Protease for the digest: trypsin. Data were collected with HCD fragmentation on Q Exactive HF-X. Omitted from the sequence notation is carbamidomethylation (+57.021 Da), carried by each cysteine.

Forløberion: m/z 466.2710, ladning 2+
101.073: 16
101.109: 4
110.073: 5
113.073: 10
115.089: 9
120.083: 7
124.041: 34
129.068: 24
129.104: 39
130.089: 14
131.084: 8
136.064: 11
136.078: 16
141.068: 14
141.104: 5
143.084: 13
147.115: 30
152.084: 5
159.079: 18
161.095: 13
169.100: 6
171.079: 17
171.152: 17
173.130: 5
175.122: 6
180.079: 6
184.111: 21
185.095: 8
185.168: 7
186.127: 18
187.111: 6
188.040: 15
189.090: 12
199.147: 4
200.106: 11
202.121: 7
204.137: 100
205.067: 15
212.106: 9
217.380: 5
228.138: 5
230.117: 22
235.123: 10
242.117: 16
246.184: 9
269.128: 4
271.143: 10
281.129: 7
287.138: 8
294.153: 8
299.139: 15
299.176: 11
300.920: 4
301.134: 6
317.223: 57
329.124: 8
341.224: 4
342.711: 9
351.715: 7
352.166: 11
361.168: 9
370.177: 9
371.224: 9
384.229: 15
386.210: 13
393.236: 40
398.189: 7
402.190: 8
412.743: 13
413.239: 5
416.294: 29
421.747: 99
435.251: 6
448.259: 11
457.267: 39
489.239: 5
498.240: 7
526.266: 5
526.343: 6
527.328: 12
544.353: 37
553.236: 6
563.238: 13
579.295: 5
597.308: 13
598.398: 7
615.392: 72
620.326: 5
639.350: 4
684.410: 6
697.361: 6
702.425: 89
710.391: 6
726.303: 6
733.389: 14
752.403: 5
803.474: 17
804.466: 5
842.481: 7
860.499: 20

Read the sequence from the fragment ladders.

The precursor ion (m/z 466.2710, charge 2+) has a neutral mass of 930.527 Da.

The y series is read from the C-terminus and starts from water plus a proton (19.018):
y1 147.115: +128.097 = K
y2 204.137: +57.022 = G
y3 317.223: +113.086 = L/I
y4 416.294: +99.071 = V
y5 544.353: +128.059 = Q
y6 615.392: +71.039 = A
y7 702.425: +87.033 = S
y8 803.474: +101.049 = T
y9 860.499: +57.025 = G
What remains between the final y ion and the whole peptide (MH+)? 71.04 = A

b ions in order from the N-terminus, measured from a proton (1.007):
b 129.068: +128.061 = a gap, perhaps Q, or A + G
b 230.117: +101.049 = T

The peptide that matches is AGTSAQVLGK, with a calculated mass of 930.513 Da. The ladders do not distinguish L from I.

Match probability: 0.99
Peaks accounted for:
a2: 101.07
immonium K: 101.11
b2: 129.07
y1-H2O: 129.10
y1-NH3: 130.09
internal-GT-CO: 131.08
internal-GT-H2O: 141.07
y1: 147.12
internal-GT: 159.08
internal-TS-CO: 161.10
internal-TS-H2O: 171.08
y2-H2O: 186.13
y2-NH3: 187.11
internal-TS: 189.09
internal-AQ: 200.11
a3: 202.12
y2: 204.14
b3-H2O: 212.11
internal-QV: 228.14
b3: 230.12
internal-SAQ-H2O: 269.13
internal-SAQ: 287.14
b4-H2O: 299.14
internal-AQV: 299.18
y3: 317.22
internal-QVL: 341.22
y7-H2O 2+: 342.71
y7 2+: 351.72
b5-H2O: 370.18
internal-SAQV: 386.21
y8-H2O 2+: 393.24
y4: 416.29
y9-H2O 2+: 421.75
parent-H2O 2+: 457.27
b6-H2O: 498.24
y5-NH3: 527.33
y5: 544.35
b7-H2O: 597.31
y6: 615.39
y7-H2O: 684.41
y7: 702.43
b8-H2O: 710.39
y8: 803.47
y9-H2O: 842.48
y9: 860.50